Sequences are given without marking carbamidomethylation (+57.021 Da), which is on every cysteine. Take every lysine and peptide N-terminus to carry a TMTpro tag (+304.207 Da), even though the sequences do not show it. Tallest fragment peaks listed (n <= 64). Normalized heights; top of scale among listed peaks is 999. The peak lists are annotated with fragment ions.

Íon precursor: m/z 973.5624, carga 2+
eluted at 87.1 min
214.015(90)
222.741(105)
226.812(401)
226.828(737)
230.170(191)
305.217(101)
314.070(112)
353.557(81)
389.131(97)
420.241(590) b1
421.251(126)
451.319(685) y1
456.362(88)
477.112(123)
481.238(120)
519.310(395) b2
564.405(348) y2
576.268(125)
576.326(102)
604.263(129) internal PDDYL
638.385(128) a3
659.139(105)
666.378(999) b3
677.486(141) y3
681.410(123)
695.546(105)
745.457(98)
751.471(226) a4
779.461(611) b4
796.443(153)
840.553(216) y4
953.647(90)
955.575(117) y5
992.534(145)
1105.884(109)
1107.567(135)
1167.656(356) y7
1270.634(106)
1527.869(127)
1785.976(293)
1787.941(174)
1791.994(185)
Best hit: DVFLPDDYLIK (0.99)
PTMs: only the fixed ones | Chemical formula: C80[13C]14H146N14[15N]4O25 | Calculated mass: 1945.1058 Da | Matched intensity: 52% | Backbone bonds with an ion: 9 of 10

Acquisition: Enzyme: trypsin. The mass spectrometer was Orbitrap Fusion Lumos.